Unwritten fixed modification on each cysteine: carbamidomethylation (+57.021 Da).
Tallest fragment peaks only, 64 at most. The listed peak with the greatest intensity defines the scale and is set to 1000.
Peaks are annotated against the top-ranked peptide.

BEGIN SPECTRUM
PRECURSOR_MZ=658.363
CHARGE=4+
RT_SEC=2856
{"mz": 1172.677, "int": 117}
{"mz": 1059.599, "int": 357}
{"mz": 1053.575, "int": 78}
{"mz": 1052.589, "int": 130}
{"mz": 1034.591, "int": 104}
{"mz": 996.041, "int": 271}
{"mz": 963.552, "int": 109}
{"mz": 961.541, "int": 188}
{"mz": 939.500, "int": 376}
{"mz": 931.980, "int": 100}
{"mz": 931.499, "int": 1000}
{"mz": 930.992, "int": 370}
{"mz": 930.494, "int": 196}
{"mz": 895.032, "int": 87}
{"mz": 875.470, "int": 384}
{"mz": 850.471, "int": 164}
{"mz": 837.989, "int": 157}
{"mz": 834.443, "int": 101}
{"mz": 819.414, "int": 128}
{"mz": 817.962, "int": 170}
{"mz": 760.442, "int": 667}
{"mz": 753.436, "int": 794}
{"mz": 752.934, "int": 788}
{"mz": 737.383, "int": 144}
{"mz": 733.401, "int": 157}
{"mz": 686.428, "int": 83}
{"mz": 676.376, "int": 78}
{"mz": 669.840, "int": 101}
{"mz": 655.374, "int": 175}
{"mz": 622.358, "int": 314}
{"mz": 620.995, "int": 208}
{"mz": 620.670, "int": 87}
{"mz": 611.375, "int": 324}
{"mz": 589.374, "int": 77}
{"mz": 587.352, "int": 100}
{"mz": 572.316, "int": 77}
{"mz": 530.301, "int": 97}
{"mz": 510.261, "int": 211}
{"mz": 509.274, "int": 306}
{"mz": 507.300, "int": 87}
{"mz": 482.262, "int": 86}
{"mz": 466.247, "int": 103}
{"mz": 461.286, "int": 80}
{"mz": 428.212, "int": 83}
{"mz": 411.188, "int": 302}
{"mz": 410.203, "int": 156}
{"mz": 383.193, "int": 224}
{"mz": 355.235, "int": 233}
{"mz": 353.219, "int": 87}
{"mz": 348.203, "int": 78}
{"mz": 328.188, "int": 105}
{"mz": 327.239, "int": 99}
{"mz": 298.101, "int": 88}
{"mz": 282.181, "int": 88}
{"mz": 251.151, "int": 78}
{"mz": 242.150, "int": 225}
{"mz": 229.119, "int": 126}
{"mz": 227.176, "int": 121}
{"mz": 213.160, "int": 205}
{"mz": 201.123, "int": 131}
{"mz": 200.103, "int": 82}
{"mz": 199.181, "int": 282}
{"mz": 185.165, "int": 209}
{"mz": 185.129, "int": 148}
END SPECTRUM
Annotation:
676.376  y5
733.401  y6
834.443  y7
931.499  y8
466.247  y8++
200.103  b2
428.212  b4
753.436  b7
850.471  b15++
298.101  b3-NH3
410.203  b4-H2O
411.188  b4-NH3
509.274  b5-H2O
510.261  b5-NH3
622.358  b6-H2O
328.188  int. DLV
348.203  int. PLH
355.235  int. ILQ
Peptide call: QADLVILQQDPLHVEPTGPYQLR
P(correct): 90%
Modified residues: none; Calculated mass: 2629.3864 Da; Intensity explained: 34%; Cleavages seen: 7 of 22; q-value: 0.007; From protein: Amidohydrolase (VL15_13325, A0A0J5WU24); Residues: 567-589; Measured neutral mass: 2629.423 Da; Order not shown by the fragments: Q1-A2, D3-L4, V5-L7, Q8-E15, P19-R23

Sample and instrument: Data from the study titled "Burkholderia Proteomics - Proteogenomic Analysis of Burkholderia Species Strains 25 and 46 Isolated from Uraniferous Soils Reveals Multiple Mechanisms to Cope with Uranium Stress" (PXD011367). The biological source of the sample is Burkholderia sp. H5.7(2011). Enzyme: trypsin. Note that the instrument was Q Exactive.